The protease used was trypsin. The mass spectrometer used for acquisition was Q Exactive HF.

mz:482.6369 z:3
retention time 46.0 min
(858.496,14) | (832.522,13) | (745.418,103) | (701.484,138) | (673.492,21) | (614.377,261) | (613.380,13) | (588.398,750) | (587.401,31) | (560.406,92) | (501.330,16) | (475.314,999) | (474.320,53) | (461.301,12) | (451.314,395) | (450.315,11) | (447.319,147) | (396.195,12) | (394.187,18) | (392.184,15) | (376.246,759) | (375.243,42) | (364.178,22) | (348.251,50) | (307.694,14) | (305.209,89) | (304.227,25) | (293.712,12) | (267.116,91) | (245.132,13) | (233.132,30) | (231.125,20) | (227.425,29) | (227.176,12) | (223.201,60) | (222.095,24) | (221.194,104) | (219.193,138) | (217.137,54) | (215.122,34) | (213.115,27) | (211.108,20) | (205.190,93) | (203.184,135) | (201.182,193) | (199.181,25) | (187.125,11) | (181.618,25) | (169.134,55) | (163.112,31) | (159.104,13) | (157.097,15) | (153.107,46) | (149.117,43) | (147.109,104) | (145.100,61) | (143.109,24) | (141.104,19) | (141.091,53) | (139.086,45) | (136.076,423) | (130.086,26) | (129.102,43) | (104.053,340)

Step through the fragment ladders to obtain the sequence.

Precursor at m/z 482.6369 and 3+, hence neutral mass 1444.889 Da.

The y ions, taken from the C-terminus, build up from water plus a proton (19.018):
y1 451.314: +432.296 = K(+304.21)
y2 614.377: +163.063 = Y
y3 745.418: +131.041 = M
y4 858.496: +113.078 = L/I
Remainder from the last y ion to MH+: 587.40 = residues left unassigned

We read the b series from the N-terminus, starting from a proton (1.007):
b1 376.246: +375.239 = A with the terminal +304.21
b2 475.314: +99.068 = V
b3 588.398: +113.084 = L/I
b4 701.484: +113.086 = L/I
b5 832.522: +131.038 = M
From the last b ion up to MH+ less water: 595.36 = a gap, perhaps K(+304.21) + Y

We match the spectrum to (itraq8)-AVLIMYK(itraq8), calculated mass 1444.894 Da. Telling L from I takes more than these masses.

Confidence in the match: near certain, 99%
Fragment ions: immonium M (104.05) | immonium Y (136.08) | int LI-CO (199.18) | int IM-CO (217.14) | int LI (227.18) | int IM (245.13) | tag ion (305.21) | y2++ (307.69) | a1+ (348.25) | b1+ (376.25) | a2+ (447.32) | y1+ (451.31) | b2+ (475.31) | a3+ (560.41) | b3+ (588.40) | y2+ (614.38) | b4+ (701.48) | y3+ (745.42) | b5+ (832.52) | y4+ (858.50)